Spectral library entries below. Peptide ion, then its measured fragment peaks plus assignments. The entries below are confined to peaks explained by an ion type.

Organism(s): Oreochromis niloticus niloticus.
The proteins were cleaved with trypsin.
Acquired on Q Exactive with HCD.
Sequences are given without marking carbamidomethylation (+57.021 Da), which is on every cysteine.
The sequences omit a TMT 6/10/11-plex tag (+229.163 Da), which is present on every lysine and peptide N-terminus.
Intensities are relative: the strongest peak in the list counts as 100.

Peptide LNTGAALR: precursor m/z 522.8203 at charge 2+
757.4402;27[b6]  729.4445;5[a6]  702.3889;14[y7]  686.4038;30[b5]  685.3630;3[y7-NH3]  658.4080;9[a5]  615.3660;18[b4]  588.3452;5[y6]
558.3448;4[b3]  514.3120;4[prec-NH3++]  487.2986;4[y5]  457.2968;8[b2]  344.1566;4[internal-NTGA]  343.2537;14[b1]  342.2133;5[y3-NH3]  315.2589;13[a1]
288.2025;39[y2]  273.1189;3[internal-NTG]  271.1760;16[y2-NH3]  230.1698;89[cleaved tag]  216.0975;4[internal-NT]  200.1030;3[internal-GAA]  185.1285;4[internal-AL]  175.1188;100[y1]
158.0922;24[y1-NH3]  157.1332;6[internal-AL-CO]  157.1082;4[y1-H2O]  112.0870;12[R-NH3 immonium]
Conf.: very strong

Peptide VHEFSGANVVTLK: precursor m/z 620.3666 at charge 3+
1071.5435;17[b8]  957.5004;13[b7]  929.5095;4[a7]  886.4590;7[b6]  829.4433;9[b5]  788.5454;5[y5]  742.4114;13[b4]  689.4781;57[y4]
671.4660;4[y4-H2O]  595.3416;28[b3]  590.4091;100[y3]  585.8104;20[b9++]  577.2980;5[b9-NH3++]  536.2757;72[b8++]  527.2708;6[b8-H2O++]  489.3611;54[y2]
479.2544;46[b7++]  470.2494;5[b7-H2O++]  466.3000;23[b2]  443.7357;58[b6++]  434.7302;39[b6-H2O++]  415.2245;21[b5++]  406.2193;17[b5-H2O++]  376.2765;100[y1]
371.7086;18[b4++]  330.1413;6[internal-SGAN]  329.2393;19[b1]  301.2444;9[a1]  298.1741;28[b3++]  243.1088;4[internal-GAN]  233.6527;6[b2++]  230.1706;50[cleaved tag]
214.1191;7[internal-NV]  201.1238;13[internal-VT]  186.1242;14[internal-NV-CO]  186.0878;5[internal-AN]  173.1289;28[internal-VT-CO]  120.0812;30[F immonium]  110.0717;31[H immonium]  102.0556;12[E immonium]
Conf.: very strong

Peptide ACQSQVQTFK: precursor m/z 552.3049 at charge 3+
804.3898;29[b5]  752.4596;13[y4]  735.4266;11[y4-NH3]  676.3304;18[b4]  658.3173;10[b4-H2O]  624.3935;38[y3]  589.2987;23[b3]  523.3457;38[y2]
461.2383;21[b2]  376.2766;95[y1]  301.2086;16[b1]  230.1706;100[cleaved tag]  120.0812;30[F immonium]  101.0715;46[Q immonium]
Conf.: very strong

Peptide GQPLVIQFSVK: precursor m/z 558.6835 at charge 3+
965.5924;6[b7]  837.5238;8[prec++]  837.5090;8[y5]  820.4756;10[y5-NH3]  724.4552;66[b5]  709.4445;35[y4]  696.4605;15[a5]  625.3871;61[b4]
597.3914;11[a4]  562.3759;48[y3]  512.3013;7[b3]  475.3439;31[y2]  415.2501;81[b2]  387.2544;5[a2]  376.2753;92[y1]  287.1917;10[b1]
242.1496;14[internal-IQ]  235.1070;5[internal-FS]  230.1699;100[cleaved tag]  207.1128;5[internal-FS-CO]  187.1076;4[internal-SV]  159.1127;5[internal-SV-CO]  120.0808;61[F immonium]  101.0713;22[Q immonium]
Conf.: very strong

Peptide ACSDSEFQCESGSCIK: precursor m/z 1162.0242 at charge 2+
1947.7664;14[b15]  1862.7911;12[y14]  1153.5081;32[prec-NH3++]  880.4733;36[y6]  879.3721;17[b6]  793.4460;11[y5]  750.3312;14[b5]  736.4255;14[y4]
663.2969;67[b4]  461.2413;12[b2]  433.2444;11[a2]  376.2765;100[y1]  301.2085;16[b1]  230.1707;99[cleaved tag]
Conf.: very strong